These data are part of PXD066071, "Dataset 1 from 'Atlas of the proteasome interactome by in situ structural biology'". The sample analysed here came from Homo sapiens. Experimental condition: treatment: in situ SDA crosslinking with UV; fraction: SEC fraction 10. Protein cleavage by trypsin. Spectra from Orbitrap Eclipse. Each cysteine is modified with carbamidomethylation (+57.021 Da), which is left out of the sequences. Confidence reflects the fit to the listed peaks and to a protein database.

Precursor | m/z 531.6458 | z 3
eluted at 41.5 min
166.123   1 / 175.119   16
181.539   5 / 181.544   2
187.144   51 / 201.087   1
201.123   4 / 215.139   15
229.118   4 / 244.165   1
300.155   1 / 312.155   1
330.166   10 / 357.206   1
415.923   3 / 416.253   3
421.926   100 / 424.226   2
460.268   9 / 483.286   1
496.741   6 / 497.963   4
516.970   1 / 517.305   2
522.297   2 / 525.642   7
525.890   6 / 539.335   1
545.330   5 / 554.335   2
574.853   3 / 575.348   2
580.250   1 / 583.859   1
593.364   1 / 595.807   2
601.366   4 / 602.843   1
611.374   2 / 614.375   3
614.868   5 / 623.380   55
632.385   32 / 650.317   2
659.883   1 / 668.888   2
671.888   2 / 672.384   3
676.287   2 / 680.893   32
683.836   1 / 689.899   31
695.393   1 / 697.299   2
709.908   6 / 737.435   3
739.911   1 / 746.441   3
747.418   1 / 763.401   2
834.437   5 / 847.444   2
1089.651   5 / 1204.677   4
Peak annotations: 421.926 [y11³⁺], 623.380 [y11-H2O²⁺], 187.144 [a2], 680.893 [y12-H2O²⁺], 632.385 [y11²⁺], 689.899 [y12²⁺], 175.119 [y1], 215.139 [b2], 330.166 [b3], 460.268 [y12³⁺], 525.642 [precursor-H2O³⁺], 709.908 [b13²⁺], 201.123 [int(LD-CO)], 497.963 [y13³⁺], 229.118 [int(LD)], 737.435 [y13-H2O²⁺], 746.441 [y13²⁺], 574.853 [y10-H2O²⁺], 575.348 [y10-NH3²⁺], 583.859 [y10²⁺], 695.393 [y6-H2O], 312.155 [b3-H2O], 539.335 [y9-H2O²⁺], 357.206 [y6²⁺], 483.286 [y8-NH3²⁺]
Proposed peptides: {"TLDPALLRPGRLDR": 0.45, "TLDPALIRPGRIDR": 0.45}
Leucine and isoleucine cannot be told apart here.
Precursor neutral mass: 1591.916 Da